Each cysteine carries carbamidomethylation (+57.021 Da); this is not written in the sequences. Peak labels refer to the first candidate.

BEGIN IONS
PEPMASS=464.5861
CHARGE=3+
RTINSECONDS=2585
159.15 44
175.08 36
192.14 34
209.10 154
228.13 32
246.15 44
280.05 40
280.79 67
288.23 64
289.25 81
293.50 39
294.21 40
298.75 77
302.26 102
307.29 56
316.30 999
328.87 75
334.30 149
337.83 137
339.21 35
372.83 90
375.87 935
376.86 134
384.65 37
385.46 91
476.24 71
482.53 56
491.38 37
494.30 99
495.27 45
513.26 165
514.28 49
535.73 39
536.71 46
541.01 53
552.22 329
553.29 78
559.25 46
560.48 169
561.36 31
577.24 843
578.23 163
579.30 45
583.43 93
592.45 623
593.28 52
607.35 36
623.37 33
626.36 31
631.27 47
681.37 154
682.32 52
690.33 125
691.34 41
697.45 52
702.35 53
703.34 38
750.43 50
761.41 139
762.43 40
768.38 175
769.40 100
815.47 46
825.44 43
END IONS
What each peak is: {"y2": 294.21, "y5": 577.24, "y5++": 289.25, "y6": 690.33, "y7": 761.41, "y11++": 592.45, "b2": 209.10, "b3": 280.05, "b5": 494.30, "b6": 631.27, "b6++": 316.30, "b7": 702.35, "b8": 815.47, "b12++": 623.37, "y5-H2O": 559.25, "y11-H2O++": 583.43, "b5-H2O": 476.24, "b5 isotope": 495.27, "y5 isotope": 578.23, "y6 isotope": 691.34, "y7 isotope": 762.43}
Top candidate: AHATIHALPSVM[Oxidation]K, probability 0.99
Modified residues: oxidation on M12
Molecular formula: C61H102N18O17S
Calculated monoisotopic mass: 1390.7391 Da
Precursor mass error: -1.9 ppm
Cleavages seen: 8 of 12
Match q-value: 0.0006
Measured neutral mass: 1390.736 Da
Order not fixed by the main ion series: A1-H2, T4-I5, P9-V11

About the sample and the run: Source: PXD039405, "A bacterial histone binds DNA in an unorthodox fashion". Sample conditions: organism: Bdellovibrio bacteriovorus; material: cells; extract: sucrose gradient top fraction (soluble cytosolic proteins); method: LTQ Orbitrap Velos, CID, 120 min stepped gradient. Digest: trypsin. Fragmentation by CID. MS2 resolution: low (0.5 m/z tolerance).